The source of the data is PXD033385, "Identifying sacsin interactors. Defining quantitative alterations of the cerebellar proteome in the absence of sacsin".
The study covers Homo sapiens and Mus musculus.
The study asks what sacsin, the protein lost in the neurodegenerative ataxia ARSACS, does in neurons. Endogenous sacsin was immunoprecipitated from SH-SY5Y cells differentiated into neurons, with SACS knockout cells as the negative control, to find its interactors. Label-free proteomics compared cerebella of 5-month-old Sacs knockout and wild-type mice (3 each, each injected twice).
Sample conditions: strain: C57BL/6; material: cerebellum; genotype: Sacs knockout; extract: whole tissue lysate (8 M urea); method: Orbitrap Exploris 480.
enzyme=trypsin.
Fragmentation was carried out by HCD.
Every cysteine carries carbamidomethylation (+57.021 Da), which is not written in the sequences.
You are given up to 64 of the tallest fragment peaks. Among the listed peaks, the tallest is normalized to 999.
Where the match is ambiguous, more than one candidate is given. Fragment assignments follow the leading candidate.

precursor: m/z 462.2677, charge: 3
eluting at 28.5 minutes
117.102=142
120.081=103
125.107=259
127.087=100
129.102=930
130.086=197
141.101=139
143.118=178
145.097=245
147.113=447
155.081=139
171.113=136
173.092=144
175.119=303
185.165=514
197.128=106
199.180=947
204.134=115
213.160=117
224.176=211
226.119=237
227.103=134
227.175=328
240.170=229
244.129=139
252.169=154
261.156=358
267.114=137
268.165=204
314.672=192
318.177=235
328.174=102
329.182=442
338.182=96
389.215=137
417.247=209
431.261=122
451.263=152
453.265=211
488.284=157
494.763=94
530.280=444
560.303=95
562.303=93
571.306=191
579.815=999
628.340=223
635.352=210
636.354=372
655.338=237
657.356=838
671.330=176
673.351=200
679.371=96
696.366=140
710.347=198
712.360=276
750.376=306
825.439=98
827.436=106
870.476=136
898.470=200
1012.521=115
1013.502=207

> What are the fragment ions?
y1+ 147.113; y2+ 261.156; y9++ 494.763; y10++ 530.280; y11++ 579.815; y12++ 636.354; b2+ 227.175; y1-H2O+ 129.102; y1-NH3+ 130.086; y2-NH3+ 244.129; y11-NH3++ 571.306; a2+ 199.180

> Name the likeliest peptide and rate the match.
LLVADRINGTANK
How sure: 0.99